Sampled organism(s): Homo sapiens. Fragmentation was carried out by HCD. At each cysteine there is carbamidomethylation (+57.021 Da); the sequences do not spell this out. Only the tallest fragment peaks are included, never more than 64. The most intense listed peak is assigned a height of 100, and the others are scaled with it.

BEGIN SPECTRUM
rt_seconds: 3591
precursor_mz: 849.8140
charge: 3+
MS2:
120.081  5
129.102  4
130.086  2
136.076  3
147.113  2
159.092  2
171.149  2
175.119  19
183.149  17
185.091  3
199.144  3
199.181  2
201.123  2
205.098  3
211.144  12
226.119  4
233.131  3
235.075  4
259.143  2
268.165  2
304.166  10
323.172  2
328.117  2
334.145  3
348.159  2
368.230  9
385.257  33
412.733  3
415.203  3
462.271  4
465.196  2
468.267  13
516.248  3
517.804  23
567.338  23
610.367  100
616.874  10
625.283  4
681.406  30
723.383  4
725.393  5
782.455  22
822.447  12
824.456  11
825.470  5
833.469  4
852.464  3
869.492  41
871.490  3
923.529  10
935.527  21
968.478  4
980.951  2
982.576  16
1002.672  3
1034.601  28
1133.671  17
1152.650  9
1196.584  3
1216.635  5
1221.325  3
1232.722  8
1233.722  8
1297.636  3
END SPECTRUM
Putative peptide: PLPGRSDVLVVVVSM[Oxidation]LSTAPQPIR [very strong]
Chemical formula: C113H195N31O33S | Theoretical neutral mass: 2546.4254 Da | Precursor mass error: -2.1 ppm | Intensity explained: 77% | Protein's organism: Homo sapiens
Marked peaks:
171.149	internal VV-CO
175.119	y1
183.149	a2
199.144	internal VV
201.123	internal LS
211.144	b2
226.119	internal PQ
235.075	internal SM[Oxidation]
268.165	internal LPG
323.172	internal PQP
334.145	internal VSM[Oxidation]
348.159	internal SM[Oxidation]L
368.230	y3-NH3
385.257	y3
468.267	b9++
517.804	b10++
567.338	b11++
610.367	y5
616.874	b12++
681.406	y6
723.383	b7
782.455	y7
822.447	b8
852.464	y8-NH3
869.492	y8
935.527	b9
982.576	y9
1034.601	b10
1133.671	b11
1216.635	y11